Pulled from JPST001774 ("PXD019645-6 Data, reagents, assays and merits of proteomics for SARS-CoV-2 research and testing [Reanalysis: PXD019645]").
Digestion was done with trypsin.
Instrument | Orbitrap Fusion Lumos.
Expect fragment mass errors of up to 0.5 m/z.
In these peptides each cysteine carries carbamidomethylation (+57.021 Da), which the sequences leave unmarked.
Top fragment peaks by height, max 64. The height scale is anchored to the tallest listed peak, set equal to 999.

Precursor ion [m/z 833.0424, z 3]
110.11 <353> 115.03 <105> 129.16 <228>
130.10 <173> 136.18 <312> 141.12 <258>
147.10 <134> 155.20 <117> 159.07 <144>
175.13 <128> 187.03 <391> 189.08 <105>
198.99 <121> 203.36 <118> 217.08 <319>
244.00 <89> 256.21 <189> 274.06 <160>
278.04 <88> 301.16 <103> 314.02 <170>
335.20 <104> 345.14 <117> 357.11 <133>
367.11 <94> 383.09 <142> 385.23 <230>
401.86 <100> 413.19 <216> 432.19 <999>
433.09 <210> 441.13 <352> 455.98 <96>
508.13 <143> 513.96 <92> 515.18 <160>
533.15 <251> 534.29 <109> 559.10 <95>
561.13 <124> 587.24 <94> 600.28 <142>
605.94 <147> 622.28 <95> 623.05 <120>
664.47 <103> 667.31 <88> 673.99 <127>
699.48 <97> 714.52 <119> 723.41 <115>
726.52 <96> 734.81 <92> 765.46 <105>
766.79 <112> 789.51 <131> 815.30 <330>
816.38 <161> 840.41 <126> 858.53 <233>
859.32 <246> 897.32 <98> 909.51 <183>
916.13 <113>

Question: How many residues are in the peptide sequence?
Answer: 22 residues in total.

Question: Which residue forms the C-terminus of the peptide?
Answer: Lysine, written K.

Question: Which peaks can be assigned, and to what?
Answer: immonium H 110.11, immonium Y 136.18, y1 147.10, a2 159.07, b2 187.03, y4(2+) 217.08, b3 274.06, y2 278.04, y3 335.20, y4 432.19, y4 iso1 433.09, y5 533.15, y5 iso1 534.29, b6 667.31, y12(2+) 673.99, b12(2+) 726.52, y15(2+) 858.53, y16(2+) 916.13

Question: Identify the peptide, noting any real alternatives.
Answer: ADSEYTDKLQHYTSGHMTPGMK
Certainty: 0.99

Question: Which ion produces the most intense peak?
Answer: m/z 432.19 = y4; the last 4 residues (PGMK), charge 1+.